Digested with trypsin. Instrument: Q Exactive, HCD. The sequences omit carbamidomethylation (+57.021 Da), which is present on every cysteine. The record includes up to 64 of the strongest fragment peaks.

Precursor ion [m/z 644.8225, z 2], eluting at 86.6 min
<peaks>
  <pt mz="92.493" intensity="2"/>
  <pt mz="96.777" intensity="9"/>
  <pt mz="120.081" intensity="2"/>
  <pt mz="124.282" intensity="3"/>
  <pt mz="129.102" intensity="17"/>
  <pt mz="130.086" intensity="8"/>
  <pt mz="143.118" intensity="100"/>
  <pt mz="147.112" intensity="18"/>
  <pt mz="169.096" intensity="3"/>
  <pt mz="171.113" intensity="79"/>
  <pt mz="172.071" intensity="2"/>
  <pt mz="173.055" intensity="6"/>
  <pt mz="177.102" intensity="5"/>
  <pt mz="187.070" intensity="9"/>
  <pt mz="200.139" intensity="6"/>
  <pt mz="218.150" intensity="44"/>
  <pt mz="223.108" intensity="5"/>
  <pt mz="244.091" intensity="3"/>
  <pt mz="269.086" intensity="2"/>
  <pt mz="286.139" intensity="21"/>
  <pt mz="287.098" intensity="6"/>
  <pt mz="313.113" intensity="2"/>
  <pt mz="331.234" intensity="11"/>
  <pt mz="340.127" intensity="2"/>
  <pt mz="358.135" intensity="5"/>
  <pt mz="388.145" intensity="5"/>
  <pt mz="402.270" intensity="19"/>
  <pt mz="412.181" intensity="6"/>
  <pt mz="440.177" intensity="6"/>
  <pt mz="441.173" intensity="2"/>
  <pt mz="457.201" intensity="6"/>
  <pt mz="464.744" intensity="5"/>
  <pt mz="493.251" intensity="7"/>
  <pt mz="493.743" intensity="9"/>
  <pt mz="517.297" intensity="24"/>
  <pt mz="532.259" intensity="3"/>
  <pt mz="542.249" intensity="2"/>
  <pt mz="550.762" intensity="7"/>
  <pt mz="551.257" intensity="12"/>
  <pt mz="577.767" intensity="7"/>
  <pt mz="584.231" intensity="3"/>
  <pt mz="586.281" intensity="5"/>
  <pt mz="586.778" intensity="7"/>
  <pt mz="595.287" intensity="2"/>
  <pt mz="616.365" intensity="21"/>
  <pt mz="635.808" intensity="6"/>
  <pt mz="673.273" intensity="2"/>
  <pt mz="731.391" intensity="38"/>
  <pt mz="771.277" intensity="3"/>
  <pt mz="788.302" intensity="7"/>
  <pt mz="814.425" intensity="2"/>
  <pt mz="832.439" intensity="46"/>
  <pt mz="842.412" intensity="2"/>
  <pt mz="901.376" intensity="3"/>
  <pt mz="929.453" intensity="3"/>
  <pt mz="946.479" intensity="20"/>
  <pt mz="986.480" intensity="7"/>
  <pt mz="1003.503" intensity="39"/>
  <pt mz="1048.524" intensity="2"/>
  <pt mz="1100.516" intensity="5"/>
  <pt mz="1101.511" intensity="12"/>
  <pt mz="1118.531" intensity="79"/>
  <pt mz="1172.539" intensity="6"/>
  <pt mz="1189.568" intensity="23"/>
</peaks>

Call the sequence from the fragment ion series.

The 2+ precursor at m/z 644.8225 corresponds to a neutral mass of 1287.630 Da.

y series, reading in from the C-terminus, initial value water plus a proton (19.018):
y1 147.112: +128.094 = K
y2 218.150: +71.038 = A
y3 331.234: +113.084 = L/I
y4 402.270: +71.036 = A
y5 517.297: +115.027 = D
y6 616.365: +99.068 = V
y7 731.391: +115.026 = D
y8 832.439: +101.048 = T
y9 946.479: +114.040 = N
y10 1003.503: +57.024 = G
y11 1118.531: +115.028 = D
y12 1189.568: +71.037 = A
Remaining mass between the last y ion and MH+: 99.07 = V

b ladder as read from the N-terminus, with a proton (1.007) as the base:
b2 171.113: +170.106 = a gap that may be A + V, or G + L/I (this step gives no order)
b3 286.139: +115.026 = D
b5 457.201: +171.062 = a gap that may be G + N (this step gives no order)
b7 673.273: +216.072 = a gap that may be D + T, or E + S (this step gives no order)

Match = VADGNTDVDAIAK, mass (calc.) = 1287.631 Da. Caveat: nothing in these steps tells L from I.

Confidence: secure, 99%
Marked peaks: 143.118: a2, 171.113: b2, 1118.531: y11, 832.439: y8, 218.150: y2, 1003.503: y10, 731.391: y7, 517.297: y5, 1189.568: y12, 616.365: y6, 286.139: b3, 946.479: y9, 402.270: y4, 147.112: y1, 129.102: y1-H2O, 1101.511: y11-NH3, 551.257: y11-NH3++, 331.234: y3, 493.743: y10-NH3++, 187.070: int(AD), 130.086: y1-NH3, 586.778: y12-NH3++, 493.251: y10-H2O++, 550.762: y11-H2O++, 986.480: y10-NH3, 287.098: int(DGN), 173.055: int(DG), 457.201: b5, 200.139: y2-H2O, 1172.539: y12-NH3, 440.177: b5-NH3, 388.145: int(DGNT), 586.281: y12-H2O++, 1100.516: y11-H2O, 358.135: int(ADGN), 464.744: y9-H2O++, 244.091: int(ADG), 929.453: y9-NH3, 673.273: b7, 814.425: y8-H2O, 595.287: y12++, 172.071: int(GN)